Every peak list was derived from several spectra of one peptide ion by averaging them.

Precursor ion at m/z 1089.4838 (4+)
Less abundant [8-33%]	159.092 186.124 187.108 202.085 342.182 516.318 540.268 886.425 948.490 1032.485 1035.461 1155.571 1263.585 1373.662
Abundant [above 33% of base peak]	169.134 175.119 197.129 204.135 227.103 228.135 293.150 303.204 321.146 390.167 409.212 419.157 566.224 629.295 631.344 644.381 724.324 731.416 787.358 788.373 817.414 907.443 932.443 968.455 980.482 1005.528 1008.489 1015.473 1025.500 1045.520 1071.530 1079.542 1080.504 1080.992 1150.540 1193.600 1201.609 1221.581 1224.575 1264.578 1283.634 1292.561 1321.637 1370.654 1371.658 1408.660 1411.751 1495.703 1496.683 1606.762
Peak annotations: 186.124 y(2)-H2O, 187.108 b(2), 204.135 y(2), 303.204 y(3), 644.381 y(6), 731.416 y(7), 1150.540 y(10), 1221.581 y(11)
Sequence: VSIDTSSLQYEN(+0.98)DDLMRPDFN(+0.98)NDDYAIAC(+57.02)C(+57.02)VSPMIVGK - less likely, 20%; or VSIDTSSLQYEN(+0.98)DDLMRPDFNN(+0.98)DDYAIAC(+57.02)C(+57.02)VSPMIVGK - less likely, 20%; or VSIDTSSLQYENDDLMRPDFN(+0.98)N(+0.98)DDYAIAC(+57.02)C(+57.02)VSPMIVGK - less likely, 20%; or something else - about even, 40%

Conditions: The biological source of the sample is Escherichia coli. Fragmented by HCD.